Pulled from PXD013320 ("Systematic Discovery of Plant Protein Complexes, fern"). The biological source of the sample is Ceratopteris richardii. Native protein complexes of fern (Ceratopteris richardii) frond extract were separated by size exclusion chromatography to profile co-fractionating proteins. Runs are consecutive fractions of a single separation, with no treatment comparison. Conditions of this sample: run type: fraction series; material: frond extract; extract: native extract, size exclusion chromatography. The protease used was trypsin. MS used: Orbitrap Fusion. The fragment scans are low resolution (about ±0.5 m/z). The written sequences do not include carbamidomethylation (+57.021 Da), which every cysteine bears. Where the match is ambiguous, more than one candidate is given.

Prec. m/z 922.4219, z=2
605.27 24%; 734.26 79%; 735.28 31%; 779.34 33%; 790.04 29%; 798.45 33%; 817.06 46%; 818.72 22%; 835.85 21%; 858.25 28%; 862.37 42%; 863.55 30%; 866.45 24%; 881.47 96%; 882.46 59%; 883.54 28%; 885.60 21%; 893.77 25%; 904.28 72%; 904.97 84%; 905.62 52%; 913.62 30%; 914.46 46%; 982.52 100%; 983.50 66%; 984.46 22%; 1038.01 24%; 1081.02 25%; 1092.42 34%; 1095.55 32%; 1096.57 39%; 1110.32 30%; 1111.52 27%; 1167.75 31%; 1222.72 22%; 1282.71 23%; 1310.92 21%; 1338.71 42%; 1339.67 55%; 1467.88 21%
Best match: FTEQGDALTFESEVDR
Match probability: 90%
Chemical formula: C79H118N20O31
Monoisotopic mass: 1842.8272 Da
Error: +1.1 ppm
Cleavages seen: 7 of 15
Source protein: glucose-6-phosphate 1-epimerase (KP509_29G016800, A0A8T2R6N2)
Location: 216-231
Taxon: Ceratopteris richardii
Stretches of unproven order: F1-T2, E3-Q4, G5-A7, S12-R16
Peak identities: 605.27 [y5], 734.26 [y6], 881.47 [y7], 982.52 [y8], 1095.55 [y9], 1338.71 [y12], 798.45 [y14²⁺], 862.37 [b8], 913.62 [parent-H2O²⁺], 735.28 [y6+i], 863.55 [b8+i], 882.46 [y7+i], 983.50 [y8+i]